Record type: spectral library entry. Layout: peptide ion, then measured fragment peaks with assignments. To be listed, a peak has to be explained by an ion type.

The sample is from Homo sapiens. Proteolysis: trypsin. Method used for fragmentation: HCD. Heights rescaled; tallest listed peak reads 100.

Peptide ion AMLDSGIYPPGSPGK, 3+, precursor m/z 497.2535
127.087,27 <PG-CO internal>
129.103,12 <y1-H2O>
130.087,4 <y1-NH3>
136.076,100 <imm. Y>
147.114,7 <y1>
155.082,6 <PG internal>
175.091,23 <a2>
203.086,15 <b2>
204.135,7 <y2>
258.146,8 <SGI internal>
271.652,4 <y6^2>
301.189,43 <y3>
320.178,54 <y7^2>
339.169,17 <PPGS internal>
360.161,4 <MLD internal>
370.211,6 <y4-H2O>
373.172,13 <LDSG internal>
445.241,7 <y5>
524.284,14 <y6-H2O>
542.296,88 <y6>
575.252,15 <b6>
621.341,10 <y7-H2O>
639.349,98 <y7>
688.337,9 <b7>
802.415,15 <y8>
Assignment confidence: 99%

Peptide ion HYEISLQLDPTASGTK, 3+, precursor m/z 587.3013
101.071,30 <imm. Q>
102.055,11 <imm. E>
110.072,18 <imm. H>
129.102,35 <y1-H2O>
130.086,25 <y1-NH3>
136.076,73 <imm. Y>
147.113,52 <y1>
173.128,30 <IS-CO internal>
201.124,32 <IS internal>
242.150,23 <LQ internal>
301.129,21 <b2>
331.178,42 <y7^2>
363.184,10 <b6-H2O^2>
392.213,8 <y4>
463.248,8 <y5>
543.253,20 <b4>
612.277,35 <b5-H2O>
630.291,39 <b5>
661.352,100 <y7>
776.371,31 <y8>
871.426,23 <b7>
889.450,24 <y9>
Assignment confidence: 99%

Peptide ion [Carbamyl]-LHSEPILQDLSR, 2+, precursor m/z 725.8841
110.071,100 <imm. H>
175.119,13 <y1>
207.087,4 <HS-H2O internal>
225.098,11 <HS internal>
294.156,27 <b2>
357.175,4 <LQD internal>
363.177,4 <b3-H2O>
375.234,16 <y3>
381.188,9 <b3>
492.219,4 <b4-H2O>
647.838,7 <y11^2>
731.402,5 <y6>
941.541,46 <y8>
1070.576,5 <y9>
1157.615,22 <y10>
Assignment confidence: 99%

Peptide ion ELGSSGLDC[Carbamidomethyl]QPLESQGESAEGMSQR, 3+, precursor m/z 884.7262
101.072,9 <imm. Q>
175.119,14 <y1>
183.150,14 <PL-CO internal>
211.144,11 <PL internal>
215.139,7 <a2>
216.098,14 <SQ internal>
229.119,7 <LD internal>
303.178,8 <y2>
340.187,30 <PLE internal>
390.210,43 <y3>
521.250,8 <y4>
555.278,7 <PLESQ internal>
578.272,70 <y5>
626.316,14 <b7-H2O>
633.773,7 <y12^2>
644.326,9 <b7>
707.315,61 <y6>
741.342,12 <b8-H2O>
759.352,12 <b8>
778.353,39 <y7>
794.359,11 <y15-H2O^2>
803.364,44 <y15^2>
865.385,81 <y8>
994.427,25 <y9>
1029.432,26 <b10-H2O>
1033.441,8 <y10-H2O>
1047.443,56 <b10>
1051.449,100 <y10>
1179.508,17 <y11>
1257.582,10 <b12>
1266.540,40 <y12>
1386.624,13 <b13>
1395.581,17 <y13>
Assignment confidence: 99%